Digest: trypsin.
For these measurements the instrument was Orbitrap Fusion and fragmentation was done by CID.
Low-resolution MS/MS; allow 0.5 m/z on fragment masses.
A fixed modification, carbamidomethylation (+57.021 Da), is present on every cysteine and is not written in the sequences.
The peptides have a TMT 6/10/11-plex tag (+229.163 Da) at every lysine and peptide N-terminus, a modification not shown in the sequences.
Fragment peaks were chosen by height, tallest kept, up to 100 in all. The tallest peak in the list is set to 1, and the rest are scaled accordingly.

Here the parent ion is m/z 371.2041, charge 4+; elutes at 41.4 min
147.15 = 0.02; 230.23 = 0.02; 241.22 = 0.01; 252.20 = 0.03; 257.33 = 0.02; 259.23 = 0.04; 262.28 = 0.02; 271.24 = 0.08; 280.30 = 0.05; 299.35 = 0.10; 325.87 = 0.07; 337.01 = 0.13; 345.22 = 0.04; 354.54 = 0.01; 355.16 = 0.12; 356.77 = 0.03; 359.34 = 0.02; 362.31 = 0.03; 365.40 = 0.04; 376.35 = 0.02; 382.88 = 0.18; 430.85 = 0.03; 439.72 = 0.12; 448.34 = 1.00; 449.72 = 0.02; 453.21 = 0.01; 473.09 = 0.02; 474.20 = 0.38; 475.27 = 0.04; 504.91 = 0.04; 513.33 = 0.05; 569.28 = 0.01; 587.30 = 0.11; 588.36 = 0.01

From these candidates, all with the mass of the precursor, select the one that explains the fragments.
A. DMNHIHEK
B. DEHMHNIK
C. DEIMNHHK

Best fit: C
Matches (b and y ions) = 5 for A, 7 for B and 13 for C.

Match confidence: 99%
Peaks accounted for:
y5³⁺: 299.35
y3²⁺: 325.87
y6³⁺: 337.01
b1: 345.22
y1: 376.35
y4²⁺: 382.88
y5-NH3²⁺ or y5-H2O²⁺: 439.72
y5²⁺: 448.34
b2: 474.20
b2+i: 475.27
y6²⁺: 504.91
y2: 513.33
b3: 587.30
b3+i: 588.36